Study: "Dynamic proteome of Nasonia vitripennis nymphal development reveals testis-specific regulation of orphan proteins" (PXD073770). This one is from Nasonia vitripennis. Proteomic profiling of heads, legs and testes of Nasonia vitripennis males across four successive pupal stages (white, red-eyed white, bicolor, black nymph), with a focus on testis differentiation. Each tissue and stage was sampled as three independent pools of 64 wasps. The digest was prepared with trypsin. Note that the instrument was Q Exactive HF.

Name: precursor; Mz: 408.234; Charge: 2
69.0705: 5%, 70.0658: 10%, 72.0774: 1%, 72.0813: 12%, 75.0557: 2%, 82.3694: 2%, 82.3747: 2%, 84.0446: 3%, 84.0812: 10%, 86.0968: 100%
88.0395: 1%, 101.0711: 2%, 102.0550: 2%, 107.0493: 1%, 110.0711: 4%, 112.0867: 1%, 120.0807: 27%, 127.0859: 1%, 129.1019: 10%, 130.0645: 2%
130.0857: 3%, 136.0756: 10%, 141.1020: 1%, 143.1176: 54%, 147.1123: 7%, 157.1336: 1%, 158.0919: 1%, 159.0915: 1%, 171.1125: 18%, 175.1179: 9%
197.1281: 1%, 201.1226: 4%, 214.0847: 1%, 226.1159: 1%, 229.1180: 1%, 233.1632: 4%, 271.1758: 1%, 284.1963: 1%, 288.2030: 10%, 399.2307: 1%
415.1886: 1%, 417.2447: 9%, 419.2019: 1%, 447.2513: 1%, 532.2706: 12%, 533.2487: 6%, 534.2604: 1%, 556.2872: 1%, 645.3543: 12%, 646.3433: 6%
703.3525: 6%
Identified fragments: [(175.1179, "y1"), (288.2030, "y2"), (417.2447, "y3"), (532.2706, "y4"), (645.3543, "y5"), (171.1125, "b2"), (284.1963, "b3"), (158.0919, "y1-NH3"), (271.1758, "y2-NH3"), (143.1176, "a2"), (201.1226, "int. LD-CO"), (229.1180, "int. LD"), (84.0446, "imm E-H2O"), (86.0968, "imm L/I"), (88.0395, "imm D"), (102.0550, "imm E"), (112.0867, "imm R-NH3")]
Leading candidate: GILDEIR
How sure: 99%
Not ruled out: nothing close
Modifications: none
Monoisotopic mass: 814.4549 Da
Matched intensity: 62%
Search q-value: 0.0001
Measured neutral mass: 814.453 Da